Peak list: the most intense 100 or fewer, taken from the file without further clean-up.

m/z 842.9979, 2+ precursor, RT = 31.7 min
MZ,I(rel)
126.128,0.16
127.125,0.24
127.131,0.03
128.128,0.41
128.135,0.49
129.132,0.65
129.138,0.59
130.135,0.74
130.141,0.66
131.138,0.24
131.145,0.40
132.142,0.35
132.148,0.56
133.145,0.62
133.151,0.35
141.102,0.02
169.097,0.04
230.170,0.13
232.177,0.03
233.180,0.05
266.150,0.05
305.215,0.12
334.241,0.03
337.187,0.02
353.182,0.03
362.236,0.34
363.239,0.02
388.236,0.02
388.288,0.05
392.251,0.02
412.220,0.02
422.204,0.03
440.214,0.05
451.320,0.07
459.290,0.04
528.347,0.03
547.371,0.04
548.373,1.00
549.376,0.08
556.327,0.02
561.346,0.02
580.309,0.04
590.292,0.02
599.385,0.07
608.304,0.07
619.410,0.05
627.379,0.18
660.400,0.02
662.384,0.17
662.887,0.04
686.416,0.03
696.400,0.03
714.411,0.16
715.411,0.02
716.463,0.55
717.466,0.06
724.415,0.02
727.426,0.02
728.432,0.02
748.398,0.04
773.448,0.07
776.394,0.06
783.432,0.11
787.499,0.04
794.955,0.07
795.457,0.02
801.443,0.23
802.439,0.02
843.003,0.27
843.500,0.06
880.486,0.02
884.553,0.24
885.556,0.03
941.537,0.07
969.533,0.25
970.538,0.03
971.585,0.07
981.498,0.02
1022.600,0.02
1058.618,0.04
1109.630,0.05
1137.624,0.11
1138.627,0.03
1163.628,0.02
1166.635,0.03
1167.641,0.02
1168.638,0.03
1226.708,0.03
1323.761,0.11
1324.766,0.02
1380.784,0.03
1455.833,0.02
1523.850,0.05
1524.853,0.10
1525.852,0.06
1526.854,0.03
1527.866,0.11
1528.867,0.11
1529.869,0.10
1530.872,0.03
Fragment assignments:
m/z 451.320: y_1
m/z 548.373: y_2
m/z 619.410: y_3
m/z 716.463: y_4
m/z 787.499: y_5
m/z 884.553: y_6
m/z 971.585: y_7
m/z 1058.618: y_8
m/z 1226.708: y_10
m/z 1323.761: y_11
m/z 662.384: y_11++
m/z 362.236: b_1
m/z 459.290: b_2
m/z 627.379: b_4
m/z 714.411: b_5
m/z 801.443: b_6
m/z 969.533: b_8
m/z 1137.624: b_10
m/z 556.327: y_9-H2O++
m/z 696.400: b_5-H2O
m/z 783.432: b_6-H2O
m/z 880.486: b_7-H2O
m/z 334.241: a_1
m/z 528.347: a_3
m/z 599.385: a_4
m/z 686.416: a_5
m/z 773.448: a_6
m/z 941.537: a_8
m/z 1109.630: a_10
m/z 843.003: precursor++
m/z 141.102: internal PA-CO
m/z 169.097: internal PA
m/z 266.150: internal PPA
m/z 337.187: internal PAPA
m/z 353.182: internal PPAS
m/z 440.214: internal PPASS
m/z 305.215: intact tag
m/z 126.128: reporter
m/z 127.125: reporter
m/z 127.131: reporter
m/z 128.128: reporter
m/z 128.135: reporter
m/z 129.132: reporter
m/z 129.138: reporter
m/z 130.135: reporter
m/z 130.141: reporter
m/z 131.138: reporter
m/z 131.145: reporter
m/z 132.142: reporter
m/z 132.148: reporter
m/z 133.145: reporter
m/z 133.151: reporter
m/z 363.239: b_1 iso1
m/z 549.376: y_2 iso1
m/z 662.887: y_11++ iso1
m/z 715.411: b_5 iso1
m/z 717.466: y_4 iso1
m/z 802.439: b_6 iso1
m/z 843.500: precursor++ iso1
m/z 885.556: y_6 iso1
m/z 970.538: b_8 iso1
m/z 1138.627: b_10 iso1
m/z 1324.766: y_11 iso1
First choice: [TMTpro]-GPPASSPAPAPK[TMTpro]
ID confidence: 0.99
Other possibilities: none
Modifications: a TMTpro tag on the N-terminus and a TMTpro tag on K12
Formula: C64[13C]14H127N15[15N]4O21
Error: +0.4 ppm
Share of listed intensity explained: 88%
Bonds covered: 10 of 11
From protein: Zyxin (ZYX, Q15942)
Location: 254-265
Taxon: Homo sapiens
Neutral mass: 1683.981 Da
Residues whose order the peaks leave open: P3-A4

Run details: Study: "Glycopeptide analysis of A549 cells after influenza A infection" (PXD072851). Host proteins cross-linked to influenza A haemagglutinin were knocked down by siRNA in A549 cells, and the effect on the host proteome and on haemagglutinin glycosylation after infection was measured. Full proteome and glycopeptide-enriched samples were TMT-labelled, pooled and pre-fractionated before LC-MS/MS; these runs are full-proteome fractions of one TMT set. Digestion was done with trypsin. Ion dissociation was performed by HCD.